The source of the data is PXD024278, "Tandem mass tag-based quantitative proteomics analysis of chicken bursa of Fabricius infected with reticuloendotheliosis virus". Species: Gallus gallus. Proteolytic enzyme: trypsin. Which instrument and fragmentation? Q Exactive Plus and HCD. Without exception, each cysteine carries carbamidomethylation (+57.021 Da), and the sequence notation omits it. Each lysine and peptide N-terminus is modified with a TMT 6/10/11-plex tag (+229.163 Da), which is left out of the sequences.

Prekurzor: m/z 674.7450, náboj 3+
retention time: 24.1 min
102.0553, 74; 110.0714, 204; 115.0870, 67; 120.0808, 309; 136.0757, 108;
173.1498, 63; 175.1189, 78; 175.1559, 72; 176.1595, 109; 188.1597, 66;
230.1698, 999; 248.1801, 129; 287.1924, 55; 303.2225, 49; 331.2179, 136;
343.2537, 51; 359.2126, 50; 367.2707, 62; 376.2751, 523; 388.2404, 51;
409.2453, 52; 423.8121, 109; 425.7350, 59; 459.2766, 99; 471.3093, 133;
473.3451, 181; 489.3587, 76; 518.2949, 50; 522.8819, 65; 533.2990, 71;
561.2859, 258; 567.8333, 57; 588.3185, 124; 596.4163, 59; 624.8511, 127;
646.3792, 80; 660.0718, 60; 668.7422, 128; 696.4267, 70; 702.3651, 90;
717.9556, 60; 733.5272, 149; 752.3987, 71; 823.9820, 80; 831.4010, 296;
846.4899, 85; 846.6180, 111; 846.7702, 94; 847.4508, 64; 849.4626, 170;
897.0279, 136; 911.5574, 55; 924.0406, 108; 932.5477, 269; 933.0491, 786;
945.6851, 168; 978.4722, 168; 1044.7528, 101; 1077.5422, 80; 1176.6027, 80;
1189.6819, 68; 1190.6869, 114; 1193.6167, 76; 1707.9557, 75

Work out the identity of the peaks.
- y1, 376.28
- y2, 733.53
- y2²⁺, 367.27
- y3, 846.62
- y3²⁺, 423.81
- y4, 945.69
- y4²⁺, 473.35
- y5, 1044.75
- y5²⁺, 522.88
- y6²⁺, 596.42
- y8²⁺, 717.96
- b1, 331.22
- b2, 388.24
- b3, 459.28
- b4, 588.32
- b5, 702.37
- b6, 831.40
- b7, 978.47
- b8, 1077.54
- b9, 1176.60
- b11²⁺, 823.98
- a1, 303.22
- prec-H2O³⁺, 668.74
- imm(E), 102.06
- imm(F), 120.08
- tag ion, 230.17

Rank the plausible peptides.
TGAENEFVVLKK (confident, 99%)